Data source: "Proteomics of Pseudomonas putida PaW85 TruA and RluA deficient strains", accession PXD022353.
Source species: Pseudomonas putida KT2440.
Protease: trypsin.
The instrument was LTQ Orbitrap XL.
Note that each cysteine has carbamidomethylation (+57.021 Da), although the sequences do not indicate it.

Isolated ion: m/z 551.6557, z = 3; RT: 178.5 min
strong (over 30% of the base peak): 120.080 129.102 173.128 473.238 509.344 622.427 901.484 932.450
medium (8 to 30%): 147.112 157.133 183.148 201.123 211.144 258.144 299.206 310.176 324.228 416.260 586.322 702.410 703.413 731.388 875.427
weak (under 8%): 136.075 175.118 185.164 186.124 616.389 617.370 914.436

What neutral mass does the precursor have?
(m/z − 1.00728) × 3 = 1651.945 Da.

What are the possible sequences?
GKIPLLVGGTMLYYK (prob. 0.90)

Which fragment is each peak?
129.102 -> y1-18, 136.075 -> imm(Y), 147.112 -> y1, 183.148 -> internal-IP-28, 186.124 -> b2, 211.144 -> internal-IP, 299.206 -> b3, 310.176 -> y2, 324.228 -> internal-IPL, 473.238 -> y3, 509.344 -> b5, 586.322 -> y4, 622.427 -> b6, 875.427 -> y7, 914.436 -> y8-18, 932.450 -> y8

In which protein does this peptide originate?
tRNA dimethylallyltransferase (miaA, Q88DD2), residues 94 to 108.